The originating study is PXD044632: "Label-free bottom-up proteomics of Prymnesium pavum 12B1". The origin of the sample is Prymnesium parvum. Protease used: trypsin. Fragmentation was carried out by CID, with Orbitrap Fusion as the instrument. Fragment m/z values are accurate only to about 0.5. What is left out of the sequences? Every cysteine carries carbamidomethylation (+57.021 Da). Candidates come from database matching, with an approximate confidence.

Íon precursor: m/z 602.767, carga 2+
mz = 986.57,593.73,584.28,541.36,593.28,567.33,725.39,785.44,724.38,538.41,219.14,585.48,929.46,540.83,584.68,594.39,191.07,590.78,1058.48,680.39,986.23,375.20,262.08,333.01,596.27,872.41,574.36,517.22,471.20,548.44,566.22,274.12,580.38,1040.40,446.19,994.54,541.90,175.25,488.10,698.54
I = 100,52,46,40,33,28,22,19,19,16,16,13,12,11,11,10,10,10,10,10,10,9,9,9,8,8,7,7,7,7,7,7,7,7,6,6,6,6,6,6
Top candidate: SMGGSSMYSGIK, probability 99%
Calculated mass: 1203.5264 Da
Matched intensity: 45%
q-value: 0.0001
Source protein: Rho-GAP domain-containing protein (AB1Y20_014206, A0AB34IFJ1)
Location: 133-144
Fragment assignments:
- 191.07: a_2
- 219.14: b_2
- 333.01: b_4
- 567.33: y_5
- 593.73: p-H2O 2+
- 680.39: y_6-H2O
- 698.54: y_6
- 785.44: y_7
- 872.41: y_8
- 929.46: y_9
- 986.57: y_10
- 1040.40: b_11-H2O
- 1058.48: b_11